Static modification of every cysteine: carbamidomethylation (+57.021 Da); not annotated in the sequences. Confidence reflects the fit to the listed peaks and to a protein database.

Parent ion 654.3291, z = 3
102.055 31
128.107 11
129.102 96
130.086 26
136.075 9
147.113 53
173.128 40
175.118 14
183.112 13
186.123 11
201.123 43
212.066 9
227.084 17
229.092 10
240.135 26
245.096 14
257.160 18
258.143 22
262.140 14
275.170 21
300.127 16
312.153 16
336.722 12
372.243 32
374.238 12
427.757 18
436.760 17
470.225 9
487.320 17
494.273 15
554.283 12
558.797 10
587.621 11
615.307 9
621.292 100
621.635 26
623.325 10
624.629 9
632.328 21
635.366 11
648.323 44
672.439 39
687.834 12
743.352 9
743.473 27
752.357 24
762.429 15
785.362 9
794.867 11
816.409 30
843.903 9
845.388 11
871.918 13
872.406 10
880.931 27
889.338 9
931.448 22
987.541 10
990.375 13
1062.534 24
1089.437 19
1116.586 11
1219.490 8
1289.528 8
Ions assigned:
immonium E	102.055
y1-H2O	129.102
y1-NH3	130.086
y1	147.113
a2	173.128
b2-H2O	183.112
GK internal	186.123
b2	201.123
y2-H2O	257.160
y2-NH3	258.143
y2	275.170
b3-H2O	312.153
y6²⁺	336.722
y7²⁺	372.243
y3	374.238
y8-H2O²⁺	427.757
y8²⁺	436.760
y4	487.320
y9²⁺	494.273
y10²⁺	558.797
y15³⁺	587.621
y11²⁺	623.325
parent-H2O³⁺	648.323
y6	672.439
y12²⁺	687.834
y13-H2O²⁺	743.352
y7	743.473
y13²⁺	752.357
b14-H2O²⁺	785.362
y14²⁺	816.409
b15²⁺	843.903
b7	845.388
y15-H2O²⁺	871.918
y15-NH3²⁺	872.406
y15²⁺	880.931
y16²⁺	931.448
y9	987.541
b9	1089.437
y10	1116.586
b11	1289.528
Proposed peptides:
#1 VTEKEEEEDEAGKLVQK - secure
Modified residues: none; Formula: C82H137N21O34; Intensity explained: 68%; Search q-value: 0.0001; Precursor neutral mass: 1959.965 Da

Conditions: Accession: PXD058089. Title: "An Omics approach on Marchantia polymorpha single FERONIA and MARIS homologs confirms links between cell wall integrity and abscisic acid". Derived from Marchantia polymorpha. Recorded for this sample: run type: fraction series; material: thallus with rhizoids; pooled conditions: Tak-1, Tak-2, Mpfer-1, Mpmri-1; extract: strong cation exchange fractionation; fraction: SCX fraction 7. Protease: trypsin. Peptides were fragmented with HCD and the spectra were recorded on Q Exactive Plus.